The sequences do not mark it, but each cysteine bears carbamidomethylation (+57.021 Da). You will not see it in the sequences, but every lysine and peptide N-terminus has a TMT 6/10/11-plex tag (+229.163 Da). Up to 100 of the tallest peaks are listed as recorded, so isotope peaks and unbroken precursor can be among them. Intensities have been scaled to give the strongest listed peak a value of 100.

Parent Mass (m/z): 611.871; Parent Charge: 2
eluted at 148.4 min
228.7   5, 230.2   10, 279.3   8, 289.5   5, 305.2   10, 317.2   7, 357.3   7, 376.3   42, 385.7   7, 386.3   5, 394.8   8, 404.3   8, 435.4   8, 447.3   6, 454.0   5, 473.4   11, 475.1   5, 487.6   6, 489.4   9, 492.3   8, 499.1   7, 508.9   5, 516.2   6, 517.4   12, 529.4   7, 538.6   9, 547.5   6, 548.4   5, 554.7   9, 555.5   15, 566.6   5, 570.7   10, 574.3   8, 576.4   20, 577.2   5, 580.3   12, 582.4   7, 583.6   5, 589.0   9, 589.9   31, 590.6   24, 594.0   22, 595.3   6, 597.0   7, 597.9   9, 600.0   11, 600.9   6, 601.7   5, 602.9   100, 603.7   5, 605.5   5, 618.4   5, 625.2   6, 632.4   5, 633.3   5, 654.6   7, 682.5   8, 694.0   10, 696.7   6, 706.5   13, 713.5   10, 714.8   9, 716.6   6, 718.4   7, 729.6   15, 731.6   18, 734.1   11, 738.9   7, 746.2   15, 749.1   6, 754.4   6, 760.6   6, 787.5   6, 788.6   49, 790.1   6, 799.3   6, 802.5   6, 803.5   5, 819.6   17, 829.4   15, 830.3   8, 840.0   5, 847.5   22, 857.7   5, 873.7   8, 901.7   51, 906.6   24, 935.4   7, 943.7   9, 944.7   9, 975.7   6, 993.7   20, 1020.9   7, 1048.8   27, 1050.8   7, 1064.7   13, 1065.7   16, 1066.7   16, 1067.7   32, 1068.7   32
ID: SSLTLGLFR (99%)
Mods: only the fixed ones | Theoretical neutral mass: 1221.7284 Da | Bond coverage: 8 of 8 | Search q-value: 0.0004 | Protein: Multidrug resistance-associated protein 1 (Abcc1, O35379) | Organism: Mus musculus
Fragment annotation: 435.4 is y3 | 492.3 is y4 | 605.5 is y5 | 706.5 is y6 | 819.6 is y7 | 906.6 is y8 | 317.2 is b1 | 404.3 is b2 | 517.4 is b3 | 618.4 is b4 | 731.6 is b5 | 788.6 is b6 | 901.7 is b7 | 1048.8 is b8 | 802.5 is y7-NH3 | 386.3 is b2-H2O | 713.5 is b5-H2O | 376.3 is a2 | 489.4 is a3 | 760.6 is a6 | 602.9 is p-H2O^2

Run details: Derived from Mus musculus. Experimental condition: strain: NIH3T3; material: cell lysate; extract: biotinylated 20(S)-hydroxycholesterol probe pulldown; method: TMT10plex labelling, real-time search. The protease used was trypsin. The experiment used CID for fragmentation. Low-resolution MS/MS; allow 0.5 m/z on fragment masses.